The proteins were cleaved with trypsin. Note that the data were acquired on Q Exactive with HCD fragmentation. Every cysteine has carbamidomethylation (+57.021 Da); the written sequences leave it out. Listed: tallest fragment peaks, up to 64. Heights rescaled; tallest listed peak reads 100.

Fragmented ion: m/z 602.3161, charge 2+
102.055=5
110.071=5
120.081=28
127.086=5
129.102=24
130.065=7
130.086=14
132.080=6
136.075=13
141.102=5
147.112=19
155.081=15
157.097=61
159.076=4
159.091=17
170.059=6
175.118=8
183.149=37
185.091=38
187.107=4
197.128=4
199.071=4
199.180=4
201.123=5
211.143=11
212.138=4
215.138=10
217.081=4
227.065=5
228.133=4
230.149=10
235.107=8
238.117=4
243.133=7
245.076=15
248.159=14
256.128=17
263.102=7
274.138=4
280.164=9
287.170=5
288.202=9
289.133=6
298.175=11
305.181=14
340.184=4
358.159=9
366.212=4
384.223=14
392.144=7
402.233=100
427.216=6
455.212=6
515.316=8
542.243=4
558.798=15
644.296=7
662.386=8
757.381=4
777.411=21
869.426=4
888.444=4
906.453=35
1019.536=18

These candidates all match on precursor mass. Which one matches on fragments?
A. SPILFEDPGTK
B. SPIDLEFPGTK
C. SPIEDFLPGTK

The answer is C.

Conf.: very high, 99%
Marked peaks: 102.055 -> E immonium | 120.081 -> F immonium | 127.086 -> int PG-CO | 129.102 -> y1-H2O | 130.086 -> y1-NH3 | 147.112 -> y1 | 155.081 -> int PG | 157.097 -> a2 | 159.076 -> int GT | 183.149 -> int PI-CO | 185.091 -> b2 | 211.143 -> int PI | 215.138 -> int IE-CO | 217.081 -> int ED-CO | 227.065 -> int ED-H2O | 230.149 -> y2-H2O | 235.107 -> int DF-CO | 238.117 -> int PGT-H2O | 243.133 -> int IE | 245.076 -> int ED | 248.159 -> y2 | 256.128 -> int PGT | 263.102 -> int DF | 280.164 -> b3-H2O | 287.170 -> y3-H2O | 298.175 -> b3 | 305.181 -> y3 | 340.184 -> int PIE | 358.159 -> int IED | 384.223 -> y4-H2O | 392.144 -> int EDF | 402.233 -> y4 | 427.216 -> b4 | 455.212 -> int PIED | 515.316 -> y5 | 542.243 -> b5 | 558.798 -> y10 2+ | 662.386 -> y6 | 777.411 -> y7 | 888.444 -> y8-H2O | 906.453 -> y8 | 1019.536 -> y9